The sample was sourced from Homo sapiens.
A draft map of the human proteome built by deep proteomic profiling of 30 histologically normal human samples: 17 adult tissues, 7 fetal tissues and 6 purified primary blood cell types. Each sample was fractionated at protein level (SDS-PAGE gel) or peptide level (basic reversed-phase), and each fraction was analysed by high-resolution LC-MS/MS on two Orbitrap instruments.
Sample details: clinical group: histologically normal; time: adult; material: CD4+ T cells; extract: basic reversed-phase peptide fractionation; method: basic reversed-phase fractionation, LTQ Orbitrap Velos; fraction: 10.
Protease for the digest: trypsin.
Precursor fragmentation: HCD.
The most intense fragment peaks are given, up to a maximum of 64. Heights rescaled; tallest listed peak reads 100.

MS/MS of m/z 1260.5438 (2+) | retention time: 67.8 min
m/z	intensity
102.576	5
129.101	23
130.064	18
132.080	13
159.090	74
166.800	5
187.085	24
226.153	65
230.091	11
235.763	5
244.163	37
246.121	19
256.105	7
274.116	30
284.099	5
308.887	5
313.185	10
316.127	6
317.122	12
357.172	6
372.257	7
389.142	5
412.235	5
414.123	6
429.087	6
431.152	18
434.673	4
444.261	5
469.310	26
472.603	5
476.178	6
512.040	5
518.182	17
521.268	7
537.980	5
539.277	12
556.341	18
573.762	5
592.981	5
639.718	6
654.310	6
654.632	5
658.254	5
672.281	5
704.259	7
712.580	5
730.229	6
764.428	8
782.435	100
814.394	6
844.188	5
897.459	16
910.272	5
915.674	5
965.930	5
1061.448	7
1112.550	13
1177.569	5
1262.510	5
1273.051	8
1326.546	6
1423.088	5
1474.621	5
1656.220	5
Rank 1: [Carbamyl]-WSWEDWSDC[Carbamidomethyl]LSQDPESPKPK
Assignment confidence: good, 90%
Chemical formula: C111H154N28O38S; Monoisotopic mass: 2519.0700 Da; Error: +1.2 ppm; Matched intensity: 68%
Peak annotations: 129.10: y1-H2O, 159.09: immonium W, 226.15: y2-H2O, 230.09: b1, 244.16: y2, 246.12: internal-SW-CO, 256.11: internal-SW-H2O, 274.12: internal-SW, 313.19: internal-SPK, 316.13: internal-WE, 317.12: b2, 372.26: y3, 389.14: internal-DWS, 431.15: internal-WED, 469.31: y4, 476.18: internal-SDC[Carbamidomethyl]L, 518.18: internal-SWED, 539.28: internal-PESPK, 556.34: y5, 764.43: y7-H2O, 782.44: y7, 897.46: y8, 1112.55: y10